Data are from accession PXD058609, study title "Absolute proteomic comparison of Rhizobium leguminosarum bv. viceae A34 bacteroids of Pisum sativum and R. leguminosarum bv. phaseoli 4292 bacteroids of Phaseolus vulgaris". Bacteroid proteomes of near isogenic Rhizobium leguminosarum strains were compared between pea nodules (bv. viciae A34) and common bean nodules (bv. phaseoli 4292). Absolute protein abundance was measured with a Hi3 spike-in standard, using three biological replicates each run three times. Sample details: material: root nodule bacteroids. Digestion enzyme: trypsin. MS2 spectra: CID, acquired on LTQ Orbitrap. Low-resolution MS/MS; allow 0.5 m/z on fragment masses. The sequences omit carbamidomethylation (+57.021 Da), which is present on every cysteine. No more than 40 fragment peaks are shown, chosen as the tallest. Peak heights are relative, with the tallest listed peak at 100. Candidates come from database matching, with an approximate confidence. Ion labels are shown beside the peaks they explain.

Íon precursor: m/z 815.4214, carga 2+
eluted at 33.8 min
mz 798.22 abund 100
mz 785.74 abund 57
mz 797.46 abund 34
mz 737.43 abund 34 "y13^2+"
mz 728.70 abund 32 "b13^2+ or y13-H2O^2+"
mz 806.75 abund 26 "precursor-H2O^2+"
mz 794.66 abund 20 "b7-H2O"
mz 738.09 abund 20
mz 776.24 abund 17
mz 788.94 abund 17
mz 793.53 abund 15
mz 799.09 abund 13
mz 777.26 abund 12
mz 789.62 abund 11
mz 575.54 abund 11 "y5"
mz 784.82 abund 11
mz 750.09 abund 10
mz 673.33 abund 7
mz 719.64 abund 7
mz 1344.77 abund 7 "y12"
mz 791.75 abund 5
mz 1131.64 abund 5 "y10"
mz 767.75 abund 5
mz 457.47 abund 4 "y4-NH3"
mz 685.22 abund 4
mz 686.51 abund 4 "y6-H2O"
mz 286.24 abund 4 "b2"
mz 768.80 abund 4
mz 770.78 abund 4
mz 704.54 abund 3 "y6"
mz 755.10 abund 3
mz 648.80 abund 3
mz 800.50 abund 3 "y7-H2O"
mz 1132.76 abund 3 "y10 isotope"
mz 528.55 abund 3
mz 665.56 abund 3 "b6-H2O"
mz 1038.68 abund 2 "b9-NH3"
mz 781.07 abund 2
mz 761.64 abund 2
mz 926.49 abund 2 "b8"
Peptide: REGRPSENETLVSR
Posterior probability: 0.99
Modifications: none